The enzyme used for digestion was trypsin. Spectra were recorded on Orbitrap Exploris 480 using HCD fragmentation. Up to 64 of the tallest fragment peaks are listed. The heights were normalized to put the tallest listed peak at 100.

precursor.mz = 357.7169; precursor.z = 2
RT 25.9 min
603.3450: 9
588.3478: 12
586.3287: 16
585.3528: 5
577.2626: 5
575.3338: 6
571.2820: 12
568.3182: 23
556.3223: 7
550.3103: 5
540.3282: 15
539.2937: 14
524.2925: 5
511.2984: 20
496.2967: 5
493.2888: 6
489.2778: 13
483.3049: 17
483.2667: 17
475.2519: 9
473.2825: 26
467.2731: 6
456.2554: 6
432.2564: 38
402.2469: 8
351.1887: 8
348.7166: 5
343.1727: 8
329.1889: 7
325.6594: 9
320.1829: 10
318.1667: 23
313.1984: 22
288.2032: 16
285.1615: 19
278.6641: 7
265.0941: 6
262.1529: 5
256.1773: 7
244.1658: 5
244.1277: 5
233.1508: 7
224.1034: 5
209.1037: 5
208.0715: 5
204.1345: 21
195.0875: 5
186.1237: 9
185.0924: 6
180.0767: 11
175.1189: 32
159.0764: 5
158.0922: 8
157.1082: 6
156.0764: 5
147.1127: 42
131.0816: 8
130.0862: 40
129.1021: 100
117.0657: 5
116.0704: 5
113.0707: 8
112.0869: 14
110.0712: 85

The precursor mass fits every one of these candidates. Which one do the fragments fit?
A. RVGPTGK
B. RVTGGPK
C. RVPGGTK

The answer is A. Matched ions (b and y): 6 for A, 4 for B and 4 for C.

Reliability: 0.95
Fragment annotation:
112.0869,immonium R-NH3
129.1021,y(1)-H2O
130.0862,y(1)-NH3
147.1127,y(1)
186.1237,y(2)-H2O
204.1345,y(2)
256.1773,b(2)
313.1984,b(3)
483.3049,a(5)
493.2888,b(5)-H2O
511.2984,b(5)
540.3282,a(6)
550.3103,b(6)-H2O
568.3182,b(6)